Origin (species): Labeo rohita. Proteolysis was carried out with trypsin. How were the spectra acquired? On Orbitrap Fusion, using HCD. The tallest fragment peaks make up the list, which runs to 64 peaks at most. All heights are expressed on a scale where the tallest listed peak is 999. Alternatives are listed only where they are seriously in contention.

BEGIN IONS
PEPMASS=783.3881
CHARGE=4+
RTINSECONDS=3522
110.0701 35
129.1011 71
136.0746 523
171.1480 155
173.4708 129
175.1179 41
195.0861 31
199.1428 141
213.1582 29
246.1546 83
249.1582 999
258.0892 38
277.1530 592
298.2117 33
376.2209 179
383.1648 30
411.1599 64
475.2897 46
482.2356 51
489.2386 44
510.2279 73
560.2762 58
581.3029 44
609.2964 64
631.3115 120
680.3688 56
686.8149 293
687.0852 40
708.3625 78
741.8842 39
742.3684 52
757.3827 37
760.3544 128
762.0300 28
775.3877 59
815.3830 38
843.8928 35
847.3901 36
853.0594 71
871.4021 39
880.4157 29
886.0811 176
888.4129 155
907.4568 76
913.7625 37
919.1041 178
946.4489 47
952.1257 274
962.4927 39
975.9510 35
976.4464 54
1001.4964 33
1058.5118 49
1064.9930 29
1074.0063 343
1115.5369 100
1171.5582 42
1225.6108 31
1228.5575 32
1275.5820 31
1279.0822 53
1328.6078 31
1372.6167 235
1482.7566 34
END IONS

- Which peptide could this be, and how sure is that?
  YIVVVTDGHPVTGYKEPC[+57.0215]GGIQEAANEAR
Probability: 99%

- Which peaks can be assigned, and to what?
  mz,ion
249.16,a2
277.15,b2
136.07,Y immonium
1074.01,y20++
686.81,y13++
952.13,y27+++
1372.62,y13
376.22,b3
919.10,y26+++
886.08,y25+++
888.41,y8
171.15,int. VV-CO
199.14,int. VV
760.35,y7
631.31,y6
1115.54,y11
246.15,y2
853.06,y24+++
411.16,int. TDGH
560.28,y5
976.45,y18++ 13C
1279.08,y24++
1058.51,y10
475.29,b4
489.24,y4
175.12,y1
258.09,int. PC[+57.0215]
815.38,y15++
110.07,H immonium
975.95,y18++
298.21,int. VVV
1001.50,y9
1228.56,y23++
1328.61,y25++
195.09,int. GH
213.16,int. IV
1064.99,y20-H2O++
762.03,y21+++

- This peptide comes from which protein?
  Tryptophan 2,3-dioxygenase (TDO2, A0A498NRY6), residues 424 to 452.